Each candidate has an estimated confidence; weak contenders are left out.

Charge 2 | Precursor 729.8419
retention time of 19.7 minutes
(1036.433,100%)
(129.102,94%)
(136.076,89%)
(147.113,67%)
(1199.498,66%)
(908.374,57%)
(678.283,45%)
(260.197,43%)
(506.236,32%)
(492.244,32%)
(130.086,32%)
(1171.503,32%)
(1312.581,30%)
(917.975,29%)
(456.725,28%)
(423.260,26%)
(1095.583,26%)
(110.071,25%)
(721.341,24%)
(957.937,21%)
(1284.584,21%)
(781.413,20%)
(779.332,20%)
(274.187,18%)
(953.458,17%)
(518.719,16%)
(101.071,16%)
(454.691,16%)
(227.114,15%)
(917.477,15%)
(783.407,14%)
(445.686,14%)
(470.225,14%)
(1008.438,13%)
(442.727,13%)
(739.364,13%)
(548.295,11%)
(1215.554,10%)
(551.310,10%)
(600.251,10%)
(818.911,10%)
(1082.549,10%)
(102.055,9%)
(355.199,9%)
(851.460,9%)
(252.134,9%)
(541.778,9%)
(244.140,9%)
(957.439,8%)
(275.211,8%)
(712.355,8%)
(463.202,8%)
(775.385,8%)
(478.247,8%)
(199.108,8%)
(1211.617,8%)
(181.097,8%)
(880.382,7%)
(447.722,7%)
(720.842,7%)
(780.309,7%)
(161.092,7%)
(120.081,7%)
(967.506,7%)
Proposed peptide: SRFDGDTEQYLK
Probability correct: 0.90
PTMs: none
Monoisotopic mass: 1457.6787 Da
Matched intensity: 68%
Observed mass: 1457.669 Da
Order not shown by the fragments: S1-R2, F3-D4, G5-D6
Ions assigned:
147.113,y1 +K
260.197,y2 +L
423.260,y3 +Y
781.413,y6 +TEQ
953.458,y8 +GD
1215.554,y10 +FD
244.140,b2 +SR
506.236,b4 +FD
678.283,b6 +GD
779.332,b7 +T
908.374,b8 +E
454.691,b8++
1036.433,b9 +Q
518.719,b9++
1199.498,b10 +Y
600.251,b10++
1312.581,b11 +L
129.102,y1-H2O
130.086,y1-NH3
227.114,b2-NH3
445.686,b8-H2O++
880.382,a8
1008.438,a9
1171.503,a10
1284.584,a11
720.842,precursor-H2O++
101.071,imm(Q)
102.055,imm(E)
120.081,imm(F)
136.076,imm(Y)

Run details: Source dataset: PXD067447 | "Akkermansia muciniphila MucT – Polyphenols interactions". Biological source: Akkermansia muciniphila ATCC BAA-835. The protease here was trypsin. The mass spectrometer used was Orbitrap Exploris 480, with HCD as the fragmentation method.